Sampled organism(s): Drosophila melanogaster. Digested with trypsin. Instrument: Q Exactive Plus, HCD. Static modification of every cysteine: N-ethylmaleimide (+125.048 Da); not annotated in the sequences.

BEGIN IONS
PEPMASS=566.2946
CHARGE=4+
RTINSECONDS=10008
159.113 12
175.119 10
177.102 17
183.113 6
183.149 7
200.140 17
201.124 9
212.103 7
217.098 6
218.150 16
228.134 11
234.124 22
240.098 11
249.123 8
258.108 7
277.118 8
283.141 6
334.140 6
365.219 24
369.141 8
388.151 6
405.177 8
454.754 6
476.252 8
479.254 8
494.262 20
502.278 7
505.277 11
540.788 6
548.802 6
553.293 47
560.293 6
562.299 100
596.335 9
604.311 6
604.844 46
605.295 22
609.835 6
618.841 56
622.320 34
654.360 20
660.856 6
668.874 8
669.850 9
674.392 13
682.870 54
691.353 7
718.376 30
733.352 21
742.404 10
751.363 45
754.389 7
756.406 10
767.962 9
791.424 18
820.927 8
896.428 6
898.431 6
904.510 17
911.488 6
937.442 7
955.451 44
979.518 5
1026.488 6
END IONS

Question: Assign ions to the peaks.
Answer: 218.150 is y2 +AK | 365.219 is y3 +F | 183.113 is y3²⁺ | 494.262 is y4 +E | 622.320 is y5 +Q | 751.363 is y6 +E | 898.431 is y7 +F | 955.451 is y8 +G | 1026.488 is y9 +A | 674.392 is b6 | 454.754 is b8²⁺ +PH | 505.277 is b9²⁺ +T | 562.299 is b10²⁺ +N | 618.841 is b11²⁺ +I | 654.360 is b12²⁺ +A | 682.870 is b13²⁺ +G | 756.406 is b14²⁺ +F | 820.927 is b15²⁺ +E | 200.140 is y2-H2O | 201.124 is y2-NH3 | 476.252 is y4-H2O | 604.311 is y5-H2O | 605.295 is y5-NH3 | 733.352 is y6-H2O | 937.442 is y8-H2O | 553.293 is b10-H2O²⁺ | 609.835 is b11-H2O²⁺ | 228.134 is NI internal | 240.098 is EQ-H2O internal | 249.123 is EF-CO internal | 258.108 is EQ internal | 277.118 is EF internal | 334.140 is GEF internal | 405.177 is FEQ internal

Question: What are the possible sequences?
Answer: KVGEFLPHTNIAGFEQEFAK
How sure: 0.99

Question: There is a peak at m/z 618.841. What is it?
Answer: m/z 618.841 is identified as b11²⁺, representing the first 11 residues (KVGEFLPHTNI), charge 2+.

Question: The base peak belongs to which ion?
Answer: At m/z 562.299 the ion is b10²⁺, which denotes the first 10 residues (KVGEFLPHTN), charge 2+.